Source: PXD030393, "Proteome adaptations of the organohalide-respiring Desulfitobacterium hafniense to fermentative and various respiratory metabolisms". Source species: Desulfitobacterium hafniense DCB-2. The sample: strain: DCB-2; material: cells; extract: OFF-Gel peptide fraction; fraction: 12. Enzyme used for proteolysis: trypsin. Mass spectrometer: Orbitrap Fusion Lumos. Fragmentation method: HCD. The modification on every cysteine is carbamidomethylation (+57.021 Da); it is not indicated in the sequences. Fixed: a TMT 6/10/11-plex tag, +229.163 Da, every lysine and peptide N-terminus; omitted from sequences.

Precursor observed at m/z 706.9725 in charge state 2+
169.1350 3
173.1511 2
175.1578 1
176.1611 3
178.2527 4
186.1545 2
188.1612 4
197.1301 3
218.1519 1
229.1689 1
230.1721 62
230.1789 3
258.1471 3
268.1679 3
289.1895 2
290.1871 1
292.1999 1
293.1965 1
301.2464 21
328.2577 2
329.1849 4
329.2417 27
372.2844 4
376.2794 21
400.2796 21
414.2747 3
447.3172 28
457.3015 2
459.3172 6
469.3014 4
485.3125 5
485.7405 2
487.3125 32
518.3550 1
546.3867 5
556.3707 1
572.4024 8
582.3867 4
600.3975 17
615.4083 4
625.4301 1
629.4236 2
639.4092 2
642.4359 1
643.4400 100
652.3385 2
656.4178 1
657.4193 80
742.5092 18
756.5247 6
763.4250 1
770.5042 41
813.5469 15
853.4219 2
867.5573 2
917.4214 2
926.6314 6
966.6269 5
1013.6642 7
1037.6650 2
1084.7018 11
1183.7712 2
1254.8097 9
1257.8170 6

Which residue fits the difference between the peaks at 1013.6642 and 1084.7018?
The interval measures 71.0376 and matches alanine (A), residue mass 71.0371.

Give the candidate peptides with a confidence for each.
1. VASLGIPVAK, 99%

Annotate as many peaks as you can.
376.2794 [y1] | 447.3172 [y2] | 546.3867 [y3] | 643.4400 [y4] | 756.5247 [y5] | 813.5469 [y6] | 926.6314 [y7] | 1013.6642 [y8] | 1084.7018 [y9] | 329.2417 [b1] | 400.2796 [b2] | 487.3125 [b3] | 600.3975 [b4] | 657.4193 [b5] | 770.5042 [b6] | 867.5573 [b7] | 966.6269 [b8] | 1037.6650 [b9] | 625.4301 [y4-H2O] | 469.3014 [b3-H2O] | 582.3867 [b4-H2O] | 639.4092 [b5-H2O] | 301.2464 [a1] | 372.2844 [a2] | 459.3172 [a3] | 572.4024 [a4] | 629.4236 [a5] | 742.5092 [a6] | 169.1350 [int(PV-CO)] | 197.1301 [int(PV)] | 258.1471 [int(SLG)] | 268.1679 [int(GIP)] | 329.1849 [int(ASLG)] | 230.1721 [cleaved tag]

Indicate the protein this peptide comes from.
Pyrimidine-nucleoside phosphorylase (Dhaf_3447, B8FPN3), residues 99 to 108.

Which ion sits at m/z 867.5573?
That's b7 at m/z 867.5573, in other words the first 7 residues (VASLGIP), charge 1+.

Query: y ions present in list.
y1, y2, y3, y4, y5, y6, y7, y8 and y9.